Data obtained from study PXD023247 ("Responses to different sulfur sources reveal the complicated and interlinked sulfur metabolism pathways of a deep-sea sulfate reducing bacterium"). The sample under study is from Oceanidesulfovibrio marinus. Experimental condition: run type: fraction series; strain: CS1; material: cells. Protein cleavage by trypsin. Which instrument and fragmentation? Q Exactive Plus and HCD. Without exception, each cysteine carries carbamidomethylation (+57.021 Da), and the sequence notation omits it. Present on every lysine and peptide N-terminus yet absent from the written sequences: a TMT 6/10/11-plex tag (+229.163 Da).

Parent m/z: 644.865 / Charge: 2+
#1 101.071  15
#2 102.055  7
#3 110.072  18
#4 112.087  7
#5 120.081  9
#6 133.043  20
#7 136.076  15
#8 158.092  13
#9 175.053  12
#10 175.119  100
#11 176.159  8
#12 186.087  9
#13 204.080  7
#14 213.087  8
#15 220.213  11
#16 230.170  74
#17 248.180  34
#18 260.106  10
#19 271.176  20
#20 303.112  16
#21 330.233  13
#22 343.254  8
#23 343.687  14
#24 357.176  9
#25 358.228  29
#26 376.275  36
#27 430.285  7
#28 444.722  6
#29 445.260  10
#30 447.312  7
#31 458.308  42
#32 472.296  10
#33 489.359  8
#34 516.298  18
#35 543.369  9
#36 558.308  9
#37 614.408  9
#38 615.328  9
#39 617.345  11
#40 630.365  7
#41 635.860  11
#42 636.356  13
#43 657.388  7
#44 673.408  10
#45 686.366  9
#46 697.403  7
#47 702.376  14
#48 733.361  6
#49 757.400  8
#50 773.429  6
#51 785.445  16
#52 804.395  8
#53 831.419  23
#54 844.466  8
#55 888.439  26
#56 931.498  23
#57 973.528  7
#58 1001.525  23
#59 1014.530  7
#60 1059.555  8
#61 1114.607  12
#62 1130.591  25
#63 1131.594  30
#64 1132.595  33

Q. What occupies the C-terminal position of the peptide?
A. R = arginine.

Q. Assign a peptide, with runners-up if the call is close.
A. QNFPDVALR
ID confidence: good

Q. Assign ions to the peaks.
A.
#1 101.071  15 immonium Q
#2 102.055  7 unknown
#3 110.072  18 unknown
#4 112.087  7 immonium R-NH3
#5 120.081  9 immonium F
#6 133.043  20 unknown
#7 136.076  15 unknown
#8 158.092  13 y1-NH3
#9 175.053  12 unknown
#10 175.119  100 y1
#11 176.159  8 unknown
#12 186.087  9 unknown
#13 204.080  7 unknown
#14 213.087  8 unknown
#15 220.213  11 unknown
#16 230.170  74 intact tag
#17 248.180  34 unknown
#18 260.106  10 unknown
#19 271.176  20 y2-NH3
#20 303.112  16 unknown
#21 330.233  13 a1
#22 343.254  8 unknown
#23 343.687  14 unknown
#24 357.176  9 unknown
#25 358.228  29 b1
#26 376.275  36 unknown
#27 430.285  7 unknown
#28 444.722  6 unknown
#29 445.260  10 unknown
#30 447.312  7 unknown
#31 458.308  42 y4
#32 472.296  10 unknown
#33 489.359  8 unknown
#34 516.298  18 unknown
#35 543.369  9 unknown
#36 558.308  9 unknown
#37 614.408  9 unknown
#38 615.328  9 unknown
#39 617.345  11 unknown
#40 630.365  7 unknown
#41 635.860  11 precursor-H2O^2
#42 636.356  13 precursor-NH3^2
#43 657.388  7 unknown
#44 673.408  10 unknown
#45 686.366  9 unknown
#46 697.403  7 unknown
#47 702.376  14 unknown
#48 733.361  6 unknown
#49 757.400  8 unknown
#50 773.429  6 unknown
#51 785.445  16 unknown
#52 804.395  8 unknown
#53 831.419  23 b5
#54 844.466  8 unknown
#55 888.439  26 unknown
#56 931.498  23 y8
#57 973.528  7 a7
#58 1001.525  23 b7
#59 1014.530  7 unknown
#60 1059.555  8 unknown
#61 1114.607  12 b8
#62 1130.591  25 unknown
#63 1131.594  30 unknown
#64 1132.595  33 unknown

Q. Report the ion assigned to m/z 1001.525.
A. The peak at m/z 1001.525 comes from b7, that is, the first 7 residues (QNFPDVA), charge 1+.